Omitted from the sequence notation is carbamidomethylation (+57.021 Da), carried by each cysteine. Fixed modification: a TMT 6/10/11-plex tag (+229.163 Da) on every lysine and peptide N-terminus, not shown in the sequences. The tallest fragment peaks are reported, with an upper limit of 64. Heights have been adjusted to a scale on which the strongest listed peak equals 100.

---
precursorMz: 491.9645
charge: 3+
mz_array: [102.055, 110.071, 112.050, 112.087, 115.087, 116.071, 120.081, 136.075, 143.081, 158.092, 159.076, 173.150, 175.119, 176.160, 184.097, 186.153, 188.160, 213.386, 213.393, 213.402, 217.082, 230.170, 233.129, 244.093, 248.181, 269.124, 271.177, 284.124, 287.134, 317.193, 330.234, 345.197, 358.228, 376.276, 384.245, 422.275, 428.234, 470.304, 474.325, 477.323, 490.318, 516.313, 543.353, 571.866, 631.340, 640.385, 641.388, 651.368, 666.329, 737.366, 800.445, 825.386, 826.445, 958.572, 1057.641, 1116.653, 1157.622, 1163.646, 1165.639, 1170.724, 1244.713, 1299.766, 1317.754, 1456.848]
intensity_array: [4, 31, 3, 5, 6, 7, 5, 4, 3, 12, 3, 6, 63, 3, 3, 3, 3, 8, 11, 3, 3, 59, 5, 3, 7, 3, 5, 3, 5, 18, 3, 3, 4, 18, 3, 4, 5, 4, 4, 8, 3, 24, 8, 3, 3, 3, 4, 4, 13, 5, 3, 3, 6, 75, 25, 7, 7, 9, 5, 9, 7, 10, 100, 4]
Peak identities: 175.119 (y1), 516.313 (y4), 631.340 (y5), 1116.653 (y7), 358.228 (b1), 422.275 (b3^2), 958.572 (b4), 1057.641 (b5), 1170.724 (b6), 1299.766 (b7), 158.092 (y1-17), 287.134 (y2-17), 330.234 (a1), 102.055 (imm. E), 112.087 (imm. R-17), 230.170 (tag ion)
What it could be: {"QKQDVIER": "almost certain, 99%"}
PTMs: only the fixed ones | Chemical formula: C58[13C]8H114N16[15N]2O19 | Monoisotopic mass: 1472.8717 Da | Precursor mass error: -0.0 ppm | Intensity explained: 45% | Bond coverage: 6 of 7 | Protein's organism: Homo sapiens

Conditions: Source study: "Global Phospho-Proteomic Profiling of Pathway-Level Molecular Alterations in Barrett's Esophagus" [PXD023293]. Species of origin: Homo sapiens. Sample conditions: material: esophageal biopsy; multiplexed: Barrett's esophagus, paired adjacent normal and non-Barrett's control biopsies. Proteolysis: trypsin. The mass spectrometer was Q Exactive HF-X. Fragment peaks have been charge-reduced to 1+ wherever their charge could be determined.